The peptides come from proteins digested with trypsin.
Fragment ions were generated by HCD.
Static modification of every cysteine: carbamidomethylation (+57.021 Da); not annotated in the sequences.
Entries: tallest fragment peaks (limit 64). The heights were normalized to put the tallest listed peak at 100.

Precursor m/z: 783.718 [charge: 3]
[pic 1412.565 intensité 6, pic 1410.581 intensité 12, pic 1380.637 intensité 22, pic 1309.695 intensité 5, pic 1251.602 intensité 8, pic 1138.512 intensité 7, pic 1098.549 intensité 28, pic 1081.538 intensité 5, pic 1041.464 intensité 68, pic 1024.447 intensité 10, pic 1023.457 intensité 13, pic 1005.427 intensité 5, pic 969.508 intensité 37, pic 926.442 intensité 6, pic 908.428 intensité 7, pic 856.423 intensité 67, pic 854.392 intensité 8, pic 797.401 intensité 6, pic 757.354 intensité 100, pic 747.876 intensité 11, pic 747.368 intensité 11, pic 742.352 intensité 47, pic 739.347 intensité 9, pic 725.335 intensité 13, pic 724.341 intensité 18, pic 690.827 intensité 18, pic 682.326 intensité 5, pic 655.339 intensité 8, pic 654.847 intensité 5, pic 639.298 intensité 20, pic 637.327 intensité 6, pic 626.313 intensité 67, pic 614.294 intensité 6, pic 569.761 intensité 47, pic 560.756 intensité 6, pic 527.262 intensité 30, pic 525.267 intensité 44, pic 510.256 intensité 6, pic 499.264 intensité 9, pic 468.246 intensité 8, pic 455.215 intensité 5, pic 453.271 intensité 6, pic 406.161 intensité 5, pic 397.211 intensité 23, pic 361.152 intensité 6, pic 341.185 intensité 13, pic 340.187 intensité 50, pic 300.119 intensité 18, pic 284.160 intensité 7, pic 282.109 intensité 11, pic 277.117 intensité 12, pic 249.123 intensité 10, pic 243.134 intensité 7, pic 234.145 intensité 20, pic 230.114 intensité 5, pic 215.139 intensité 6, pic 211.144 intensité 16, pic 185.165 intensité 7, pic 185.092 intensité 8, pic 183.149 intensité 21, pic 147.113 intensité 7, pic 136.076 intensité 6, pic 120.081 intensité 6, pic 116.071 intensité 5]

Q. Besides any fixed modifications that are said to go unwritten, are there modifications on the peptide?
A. No modification to report.

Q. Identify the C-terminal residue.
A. That is lysine (K).

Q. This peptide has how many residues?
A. 22 amino acid residues.

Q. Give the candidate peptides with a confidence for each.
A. {"SPVGWSQPSDPLELVMTGAYSK": 0.95}

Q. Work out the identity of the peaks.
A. imm Y at 136.08 | y(1) at 147.11 | int. PL-CO at 183.15 | b(2) at 185.09 | int. PL at 211.14 | int. LE-CO at 215.14 | int. TGA at 230.11 | y(2) at 234.15 | int. LE at 243.13 | int. PSD-H2O at 282.11 | b(3) at 284.16 | int. PSD at 300.12 | int. PLE at 340.19 | b(4) at 341.19 | int. MTGA at 361.15 | y(3) at 397.21 | int. PLEL at 453.27 | int. DPLE at 455.22 | y(4) at 468.25 | a(5) at 499.26 | int. PSDPL at 510.26 | y(5) at 525.27 | b(5) at 527.26 | b(6) at 614.29 | y(6) at 626.31 | int. PSDPLE at 639.30 | y(12)(2+) at 654.85 | b(7)-H2O at 724.34 | y(7)-H2O at 739.35 | b(7) at 742.35 | y(14)-NH3(2+) at 747.37 | y(14)-NH3(2+) isotope at 747.88 | y(7) at 757.35 | y(8) at 856.42 | b(9)-H2O at 908.43 | b(9) at 926.44 | y(9) at 969.51 | b(10)-H2O at 1023.46 | b(10) at 1041.46 | y(10) at 1098.55 | b(11) at 1138.51 | b(12) at 1251.60 | b(13) at 1380.64